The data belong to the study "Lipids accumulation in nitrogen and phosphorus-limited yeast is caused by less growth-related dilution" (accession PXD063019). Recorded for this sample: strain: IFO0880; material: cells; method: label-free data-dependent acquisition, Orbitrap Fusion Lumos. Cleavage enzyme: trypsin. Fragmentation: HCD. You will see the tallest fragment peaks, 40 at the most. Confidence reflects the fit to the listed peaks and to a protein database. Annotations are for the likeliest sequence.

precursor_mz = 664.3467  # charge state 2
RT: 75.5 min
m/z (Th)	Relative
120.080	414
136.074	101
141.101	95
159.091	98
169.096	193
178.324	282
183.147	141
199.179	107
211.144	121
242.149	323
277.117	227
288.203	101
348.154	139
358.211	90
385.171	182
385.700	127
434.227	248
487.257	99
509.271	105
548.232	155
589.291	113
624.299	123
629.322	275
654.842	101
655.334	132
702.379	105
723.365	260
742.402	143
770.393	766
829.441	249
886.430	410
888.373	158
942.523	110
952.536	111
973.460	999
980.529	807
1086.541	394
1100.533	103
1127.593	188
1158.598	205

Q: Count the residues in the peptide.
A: A total of 12 residues.

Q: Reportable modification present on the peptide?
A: Nope.

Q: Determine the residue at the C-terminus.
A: That is lysine (K).

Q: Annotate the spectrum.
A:
y4	509.271
y5	624.299
y6	723.365
y7	886.430
y8	973.460
y9	1086.541
b3	242.149
imm. F	120.080
imm. Y	136.074

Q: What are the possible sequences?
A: AGLLSYVDFSQK, near certain, 99%